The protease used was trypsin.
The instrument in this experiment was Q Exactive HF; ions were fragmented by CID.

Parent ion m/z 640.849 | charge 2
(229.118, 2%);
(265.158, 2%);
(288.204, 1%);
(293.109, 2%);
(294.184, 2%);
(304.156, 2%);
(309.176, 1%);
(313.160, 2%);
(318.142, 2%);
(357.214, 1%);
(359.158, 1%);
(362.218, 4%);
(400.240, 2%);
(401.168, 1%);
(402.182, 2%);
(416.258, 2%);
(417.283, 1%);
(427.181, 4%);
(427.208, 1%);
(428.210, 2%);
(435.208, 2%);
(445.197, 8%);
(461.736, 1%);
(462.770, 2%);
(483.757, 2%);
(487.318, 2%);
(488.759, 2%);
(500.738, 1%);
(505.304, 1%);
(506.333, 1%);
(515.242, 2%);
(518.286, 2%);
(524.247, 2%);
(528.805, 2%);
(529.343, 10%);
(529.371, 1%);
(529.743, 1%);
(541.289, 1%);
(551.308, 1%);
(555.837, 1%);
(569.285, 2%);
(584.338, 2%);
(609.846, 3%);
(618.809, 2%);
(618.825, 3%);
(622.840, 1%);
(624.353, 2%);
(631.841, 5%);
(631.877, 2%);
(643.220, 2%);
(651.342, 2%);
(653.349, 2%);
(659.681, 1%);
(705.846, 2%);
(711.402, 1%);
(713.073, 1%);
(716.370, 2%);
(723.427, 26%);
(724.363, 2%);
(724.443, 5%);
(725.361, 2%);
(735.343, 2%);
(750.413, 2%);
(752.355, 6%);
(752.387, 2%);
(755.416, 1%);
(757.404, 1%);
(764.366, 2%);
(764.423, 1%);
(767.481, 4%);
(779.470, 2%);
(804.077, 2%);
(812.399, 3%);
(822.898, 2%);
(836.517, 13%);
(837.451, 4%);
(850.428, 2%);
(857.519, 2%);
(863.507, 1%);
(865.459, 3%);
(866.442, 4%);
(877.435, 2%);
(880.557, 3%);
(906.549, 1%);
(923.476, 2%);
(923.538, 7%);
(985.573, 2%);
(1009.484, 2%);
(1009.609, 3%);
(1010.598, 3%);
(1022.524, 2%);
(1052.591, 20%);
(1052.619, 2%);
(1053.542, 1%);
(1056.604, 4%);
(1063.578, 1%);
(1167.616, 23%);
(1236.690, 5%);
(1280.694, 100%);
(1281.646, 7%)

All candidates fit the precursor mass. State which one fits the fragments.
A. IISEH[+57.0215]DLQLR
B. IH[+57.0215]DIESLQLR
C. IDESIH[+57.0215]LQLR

Best fit: C
The b and y ion matches total 5 for A, 5 for B and 12 for C.

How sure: 90%
Labelled peaks: prec (1280.694), y5 (723.427), y9 (1167.616), y8 (1052.591), y6 (836.517), y4 (529.343), b4 (445.197), y7 (923.538), b6 (752.355), prec-H2O^2+ (631.841), y5^2+ (362.218), b4-H2O (427.181), y8-NH3^2+ (518.286), int(ESIH[+57.0215]) (524.247), y3 (416.258), a6 (724.363), b2 (229.118), y2 (288.204)